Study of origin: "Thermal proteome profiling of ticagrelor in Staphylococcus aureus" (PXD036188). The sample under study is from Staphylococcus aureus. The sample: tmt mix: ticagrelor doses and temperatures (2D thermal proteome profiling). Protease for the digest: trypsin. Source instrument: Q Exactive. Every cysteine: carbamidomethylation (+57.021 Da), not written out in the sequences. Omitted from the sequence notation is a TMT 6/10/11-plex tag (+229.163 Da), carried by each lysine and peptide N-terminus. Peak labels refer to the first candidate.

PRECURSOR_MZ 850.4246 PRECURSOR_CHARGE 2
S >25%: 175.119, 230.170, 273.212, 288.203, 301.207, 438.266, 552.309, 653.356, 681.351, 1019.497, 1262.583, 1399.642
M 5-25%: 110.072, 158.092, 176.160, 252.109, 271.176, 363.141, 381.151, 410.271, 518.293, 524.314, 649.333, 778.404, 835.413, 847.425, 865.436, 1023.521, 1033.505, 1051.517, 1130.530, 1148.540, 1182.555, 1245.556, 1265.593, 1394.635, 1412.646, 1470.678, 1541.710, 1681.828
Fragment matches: 175.119 y1 | 288.203 y2 | 518.293 y4 | 649.333 y5 | 835.413 y6 | 1019.497 y8 | 1148.540 y9 | 1262.583 y10 | 1399.642 y11 | 301.207 b1 | 438.266 b2 | 552.309 b3 | 681.351 b4 | 778.404 b5 | 865.436 b6 | 1051.517 b7 | 1182.555 b8 | 1412.646 b10 | 158.092 y1-NH3 | 271.176 y2-NH3 | 1130.530 y9-H2O | 1245.556 y10-NH3 | 847.425 b6-H2O | 1033.505 b7-H2O | 1265.593 b9-H2O | 1394.635 b10-H2O | 273.212 a1 | 410.271 a2 | 524.314 a3 | 653.356 a4 | 1023.521 a7 | 252.109 internal-HN | 363.141 internal-HNE-H2O | 381.151 internal-HNE | 110.072 imm. H | 230.170 intact tag
Proposed sequence: AHNEPSWMTELR
Posterior probability: 99%
Modifications: only the fixed ones; Chemical formula: C71[13C]4H115N20[15N]O22S; Monoisotopic mass: 1698.8351 Da; Precursor mass error: -0.3 ppm; Bonds covered: 10 of 11; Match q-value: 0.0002; Observed mass: 1698.835 Da; Order taken from the database: T9-E10